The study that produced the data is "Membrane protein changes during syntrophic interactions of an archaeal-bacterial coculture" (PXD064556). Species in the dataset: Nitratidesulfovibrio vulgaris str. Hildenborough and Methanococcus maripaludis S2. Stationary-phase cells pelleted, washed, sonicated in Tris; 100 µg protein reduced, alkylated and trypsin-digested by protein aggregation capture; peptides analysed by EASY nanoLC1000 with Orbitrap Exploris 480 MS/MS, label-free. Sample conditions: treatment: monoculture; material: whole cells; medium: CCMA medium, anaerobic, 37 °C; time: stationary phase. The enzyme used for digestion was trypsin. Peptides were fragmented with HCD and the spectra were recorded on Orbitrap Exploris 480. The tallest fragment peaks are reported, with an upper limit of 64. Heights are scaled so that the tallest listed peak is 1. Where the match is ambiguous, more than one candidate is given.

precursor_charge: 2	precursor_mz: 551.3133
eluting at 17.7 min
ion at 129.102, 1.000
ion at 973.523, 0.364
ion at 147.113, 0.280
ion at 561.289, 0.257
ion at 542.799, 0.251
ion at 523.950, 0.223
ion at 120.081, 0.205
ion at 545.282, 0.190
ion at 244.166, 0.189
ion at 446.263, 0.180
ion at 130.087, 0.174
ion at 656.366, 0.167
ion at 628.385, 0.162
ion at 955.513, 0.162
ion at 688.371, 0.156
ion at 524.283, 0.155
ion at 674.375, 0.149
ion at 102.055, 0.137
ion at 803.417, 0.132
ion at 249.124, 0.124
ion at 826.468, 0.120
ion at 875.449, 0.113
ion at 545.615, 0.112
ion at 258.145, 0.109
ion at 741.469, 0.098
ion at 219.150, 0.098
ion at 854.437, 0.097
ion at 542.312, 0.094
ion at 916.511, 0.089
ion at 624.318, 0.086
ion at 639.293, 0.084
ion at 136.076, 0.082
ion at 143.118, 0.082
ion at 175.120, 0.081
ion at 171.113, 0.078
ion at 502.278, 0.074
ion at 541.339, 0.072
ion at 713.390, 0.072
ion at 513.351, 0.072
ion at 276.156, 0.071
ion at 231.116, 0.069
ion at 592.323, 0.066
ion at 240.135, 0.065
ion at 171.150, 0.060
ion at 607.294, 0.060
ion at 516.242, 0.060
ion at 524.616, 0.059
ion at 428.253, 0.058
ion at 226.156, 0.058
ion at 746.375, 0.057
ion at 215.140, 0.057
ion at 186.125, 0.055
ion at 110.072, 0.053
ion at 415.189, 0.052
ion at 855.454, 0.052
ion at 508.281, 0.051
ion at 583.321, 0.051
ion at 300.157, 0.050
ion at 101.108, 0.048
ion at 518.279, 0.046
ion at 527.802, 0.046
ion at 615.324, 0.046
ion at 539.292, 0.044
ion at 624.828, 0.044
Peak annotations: 147.113 = y1 +K, 276.156 = y2 +E, 446.263 = y4 +GL, 561.289 = y5 +N[Deamidated], 674.375 = y6 +I, 803.417 = y7 +E, 916.511 = y8 +L, 973.523 = y9 +G, 186.125 = b2 +KG, 428.253 = b4 +LE, 541.339 = b5 +I, 656.366 = b6 +N[Deamidated], 713.390 = b7 +G, 826.468 = b8 +L, 955.513 = b9 +E, 129.102 = y1-H2O, 130.087 = y1-NH3, 258.145 = y2-H2O, 101.108 = a1, 542.312 = precursor-H2O++, 542.799 = precursor-NH3++, 300.157 = internal-GLE, 102.055 = imm E
Best hit: KGLEIN[Deamidated]GLEK
ID confidence: near certain
Modifications: deamidation on N6; Precursor error: +3.9 ppm; Residues the ladder does not order: none